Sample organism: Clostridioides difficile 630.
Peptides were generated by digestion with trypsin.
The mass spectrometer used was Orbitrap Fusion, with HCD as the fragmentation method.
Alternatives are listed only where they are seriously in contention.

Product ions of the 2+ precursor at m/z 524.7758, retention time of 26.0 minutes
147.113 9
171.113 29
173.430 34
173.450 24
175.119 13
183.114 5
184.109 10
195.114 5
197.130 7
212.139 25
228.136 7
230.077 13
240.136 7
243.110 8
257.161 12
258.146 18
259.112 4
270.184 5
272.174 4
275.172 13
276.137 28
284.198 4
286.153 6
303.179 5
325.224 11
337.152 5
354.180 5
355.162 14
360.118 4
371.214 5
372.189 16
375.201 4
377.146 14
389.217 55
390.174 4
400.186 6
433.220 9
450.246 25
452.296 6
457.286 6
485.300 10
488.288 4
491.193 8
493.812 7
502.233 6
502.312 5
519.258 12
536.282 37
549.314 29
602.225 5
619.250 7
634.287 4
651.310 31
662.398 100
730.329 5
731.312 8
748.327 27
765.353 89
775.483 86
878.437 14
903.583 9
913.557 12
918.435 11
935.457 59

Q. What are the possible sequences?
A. LGINDFNQK, very strong

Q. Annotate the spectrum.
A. y1 = 147.113, y2 = 275.172, y3 = 389.217, y4 = 536.282, y5 = 651.310, y6 = 765.353, y7 = 878.437, y8 = 935.457, b2 = 171.113, b3 = 284.198, y2-H2O = 257.161, y2-NH3 = 258.146, y3-NH3 = 372.189, y4-NH3 = 519.258, y5-NH3 = 634.287, y6-NH3 = 748.327, y8-NH3 = 918.435, internal-NDF = 377.146, internal-FNQ = 390.174, internal-GIND = 400.186

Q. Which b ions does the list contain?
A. b2 and b3.